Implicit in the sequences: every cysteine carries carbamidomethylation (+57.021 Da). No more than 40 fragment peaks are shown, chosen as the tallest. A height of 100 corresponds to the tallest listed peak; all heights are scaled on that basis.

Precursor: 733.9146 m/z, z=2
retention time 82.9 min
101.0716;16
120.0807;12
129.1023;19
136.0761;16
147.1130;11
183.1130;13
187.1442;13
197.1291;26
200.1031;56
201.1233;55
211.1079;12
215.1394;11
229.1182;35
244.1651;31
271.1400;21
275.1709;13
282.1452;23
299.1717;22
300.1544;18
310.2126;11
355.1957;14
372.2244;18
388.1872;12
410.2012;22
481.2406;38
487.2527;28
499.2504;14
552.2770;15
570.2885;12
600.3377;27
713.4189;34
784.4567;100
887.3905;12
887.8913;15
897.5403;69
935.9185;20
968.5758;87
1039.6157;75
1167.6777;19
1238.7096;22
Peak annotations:
  147.1130 y1 +K
  244.1651 y2 +P
  372.2244 y3 +Q
  487.2527 y4 +D
  600.3377 y5 +I
  713.4189 y6 +L
  784.4567 y7 +A
  897.5403 y8 +I
  968.5758 y9 +A
  1039.6157 y10 +A
  1167.6777 y11 +Q
  1238.7096 y12 +A
  229.1182 b2 +EV
  300.1544 b3 +A
  499.2504 b5 +QA
  570.2885 b6 +A
  129.1023 y1-H2O
  355.1957 y3-NH3
  211.1079 b2-H2O
  282.1452 b3-H2O
  410.2012 b4-H2O
  481.2406 b5-H2O
  552.2770 b6-H2O
  201.1233 a2
  200.1031 internal AQ
  271.1400 internal AQA
  299.1717 internal VAQ
  101.0716 imm Q
Proposed sequence: EVAQAAIALIDQPK
Confidence in the match: 99%
Mods: none
Molecular formula: C65H111N17O21
Calculated mass: 1465.8140 Da
Precursor error: +0.4 ppm
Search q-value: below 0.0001
Source protein: DNA topoisomerase 4 subunit A (parC, P0AFI3)
Taxon: Escherichia coli
Measured neutral mass: 1465.815 Da
Stretches of unproven order: E1-V2

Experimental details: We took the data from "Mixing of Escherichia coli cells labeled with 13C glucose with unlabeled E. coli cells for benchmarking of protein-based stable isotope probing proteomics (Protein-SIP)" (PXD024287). Sample: Escherichia coli. The sample: strain: K-12; material: cell pellet; medium: M9 minimal medium with glucose. Proteolysis was carried out with trypsin. Spectra from Q Exactive Plus, fragmentation method HCD.